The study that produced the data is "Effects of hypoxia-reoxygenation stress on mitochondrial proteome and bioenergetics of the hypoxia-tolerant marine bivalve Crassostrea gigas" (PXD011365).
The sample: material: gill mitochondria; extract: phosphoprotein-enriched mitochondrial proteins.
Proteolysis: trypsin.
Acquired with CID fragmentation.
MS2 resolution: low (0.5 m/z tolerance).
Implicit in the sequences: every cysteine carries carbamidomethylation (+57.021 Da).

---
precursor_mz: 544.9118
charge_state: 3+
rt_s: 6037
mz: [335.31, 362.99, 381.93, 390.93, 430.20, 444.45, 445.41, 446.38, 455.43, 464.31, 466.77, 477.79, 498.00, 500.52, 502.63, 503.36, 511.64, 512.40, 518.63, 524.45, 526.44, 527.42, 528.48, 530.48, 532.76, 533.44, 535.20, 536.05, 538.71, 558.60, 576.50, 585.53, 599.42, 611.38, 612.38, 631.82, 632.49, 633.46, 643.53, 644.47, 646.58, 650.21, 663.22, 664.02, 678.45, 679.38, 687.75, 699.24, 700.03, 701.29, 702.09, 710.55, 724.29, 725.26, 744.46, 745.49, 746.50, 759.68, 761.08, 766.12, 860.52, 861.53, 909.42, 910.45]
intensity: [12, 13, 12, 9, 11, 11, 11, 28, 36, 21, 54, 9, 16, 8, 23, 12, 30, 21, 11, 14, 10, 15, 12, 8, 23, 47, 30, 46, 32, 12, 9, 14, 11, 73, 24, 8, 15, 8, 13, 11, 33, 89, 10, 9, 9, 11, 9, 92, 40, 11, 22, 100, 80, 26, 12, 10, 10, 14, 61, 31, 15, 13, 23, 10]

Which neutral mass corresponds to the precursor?
The calculation (m/z − 1.00728) × 3 returns 1631.714 Da.

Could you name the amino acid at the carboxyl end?
Lysine, symbol K.

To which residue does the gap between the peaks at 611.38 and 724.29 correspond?
They sit 112.91 apart, and that matches leucine or isoleucine (L/I) (residue mass 113.08).

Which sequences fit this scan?
CFHYATELFEGMK
ID confidence: 0.99

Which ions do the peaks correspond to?
m/z 335.31: y3+
m/z 362.99: y6++
m/z 390.93: b6++
m/z 455.43: b7++
m/z 464.31: y4+
m/z 477.79: y8++
m/z 585.53: b9++
m/z 611.38: y5+
m/z 612.38: y5+ isotope
m/z 650.21: b10++
m/z 678.45: b11++
m/z 679.38: b5+
m/z 724.29: y6+
m/z 725.26: y6+ isotope
m/z 909.42: b7+
m/z 910.45: b7+ isotope

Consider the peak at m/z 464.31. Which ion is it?
The identity of the m/z 464.31 peak is y4+: the last 4 residues (EGMK), charge 1+.

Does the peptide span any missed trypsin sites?
It has none.